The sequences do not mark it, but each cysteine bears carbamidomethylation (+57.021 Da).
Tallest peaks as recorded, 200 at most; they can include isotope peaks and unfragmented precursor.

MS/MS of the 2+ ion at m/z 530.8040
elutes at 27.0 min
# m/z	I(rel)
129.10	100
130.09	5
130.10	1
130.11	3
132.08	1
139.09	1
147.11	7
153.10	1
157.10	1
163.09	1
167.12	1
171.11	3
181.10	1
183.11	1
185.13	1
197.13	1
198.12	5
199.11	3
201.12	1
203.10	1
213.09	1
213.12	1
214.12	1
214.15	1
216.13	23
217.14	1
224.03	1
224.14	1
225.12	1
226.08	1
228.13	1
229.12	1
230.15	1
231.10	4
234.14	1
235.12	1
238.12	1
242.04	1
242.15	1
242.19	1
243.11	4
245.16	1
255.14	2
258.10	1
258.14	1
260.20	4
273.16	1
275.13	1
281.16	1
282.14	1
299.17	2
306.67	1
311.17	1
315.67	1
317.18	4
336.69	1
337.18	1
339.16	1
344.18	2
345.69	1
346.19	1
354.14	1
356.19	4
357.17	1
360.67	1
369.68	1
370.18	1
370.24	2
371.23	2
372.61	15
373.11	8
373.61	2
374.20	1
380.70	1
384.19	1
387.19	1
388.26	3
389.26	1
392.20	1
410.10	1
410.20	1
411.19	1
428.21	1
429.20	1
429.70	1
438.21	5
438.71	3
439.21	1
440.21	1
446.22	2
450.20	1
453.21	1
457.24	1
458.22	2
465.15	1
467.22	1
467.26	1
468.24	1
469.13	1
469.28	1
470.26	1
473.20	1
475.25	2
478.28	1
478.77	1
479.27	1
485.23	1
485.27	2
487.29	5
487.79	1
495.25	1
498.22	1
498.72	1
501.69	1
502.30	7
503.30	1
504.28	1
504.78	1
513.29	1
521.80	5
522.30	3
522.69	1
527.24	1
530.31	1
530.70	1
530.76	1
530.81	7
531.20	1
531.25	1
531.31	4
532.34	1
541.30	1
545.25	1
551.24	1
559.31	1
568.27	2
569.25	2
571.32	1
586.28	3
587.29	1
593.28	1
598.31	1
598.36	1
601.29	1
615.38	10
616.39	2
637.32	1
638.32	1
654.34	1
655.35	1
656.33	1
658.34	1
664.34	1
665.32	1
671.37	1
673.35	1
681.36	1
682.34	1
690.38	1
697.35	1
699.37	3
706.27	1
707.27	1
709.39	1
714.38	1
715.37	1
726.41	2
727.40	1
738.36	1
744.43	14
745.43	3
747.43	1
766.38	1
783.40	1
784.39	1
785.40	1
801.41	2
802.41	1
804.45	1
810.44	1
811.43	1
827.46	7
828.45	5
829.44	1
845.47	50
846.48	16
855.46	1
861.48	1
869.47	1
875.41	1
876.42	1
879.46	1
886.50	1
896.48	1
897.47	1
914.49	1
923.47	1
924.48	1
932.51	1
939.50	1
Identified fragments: {"147.11": "y1+ +K", "260.20": "y2+ +L", "388.26": "y3+ +Q", "502.30": "y4+ +N", "615.38": "y5+ +L", "744.43": "y6+ +E", "845.47": "y7+ +T", "487.29": "y8++ +K", "216.13": "b2+ +SK", "317.18": "b3+ +T", "446.22": "b4+ +E", "559.31": "b5+ +L", "673.35": "b6+ +N", "337.18": "b6++", "801.41": "b7+ +Q", "914.49": "b8+ +L", "129.10": "y1-H2O+", "130.09": "y1-NH3+", "242.19": "y2-H2O+", "370.24": "y3-H2O+", "371.23": "y3-NH3+", "485.27": "y4-NH3+", "598.36": "y5-NH3+", "726.41": "y6-H2O+", "727.40": "y6-NH3+", "827.46": "y7-H2O+", "828.45": "y7-NH3+", "478.28": "y8-H2O++", "478.77": "y8-NH3++", "198.12": "b2-H2O+", "199.11": "b2-NH3+", "299.17": "b3-H2O+", "428.21": "b4-H2O+", "429.20": "b4-NH3+", "541.30": "b5-H2O+", "655.35": "b6-H2O+", "656.33": "b6-NH3+", "783.40": "b7-H2O+", "392.20": "b7-H2O++", "896.48": "b8-H2O+", "897.47": "b8-NH3+", "886.50": "a8+", "521.80": "parent-H2O++", "530.81": "parent++", "203.10": "internal-TE-CO", "213.09": "internal-TE-H2O", "214.15": "internal-QL-CO", "228.13": "internal-LN", "230.15": "internal-KT", "231.10": "internal-TE", "242.15": "internal-QL", "243.11": "internal-NQ", "339.16": "internal-ELN-H2O", "344.18": "internal-TEL", "356.19": "internal-LNQ", "357.17": "internal-ELN", "458.22": "internal-TELN", "469.28": "internal-LNQL", "485.23": "internal-ELNQ", "130.11": "y1-H2O+ M+1", "217.14": "b2+ M+1", "389.26": "y3+ M+1", "479.27": "y8-NH3++ M+1", "487.79": "y8++ M+1", "503.30": "y4+ M+1", "522.30": "parent-H2O++ M+1", "531.31": "parent++ M+1", "616.39": "y5+ M+1", "745.43": "y6+ M+1", "802.41": "b7+ M+1", "846.48": "y7+ M+1"}
Best candidate: SKTELNQLK
Match confidence: almost certain, 99%
Elemental formula: C45H81N13O16 | Share of listed intensity explained: 75% | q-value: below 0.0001 | Organism: Trichoplusia ni | Neutral mass: 1059.593 Da | Order taken from the database: none

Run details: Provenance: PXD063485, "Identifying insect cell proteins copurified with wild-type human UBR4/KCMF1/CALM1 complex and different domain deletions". The analysed material came from Trichoplusia ni. Digested with trypsin. Fragmentation: HCD; instrument: Orbitrap Exploris 480.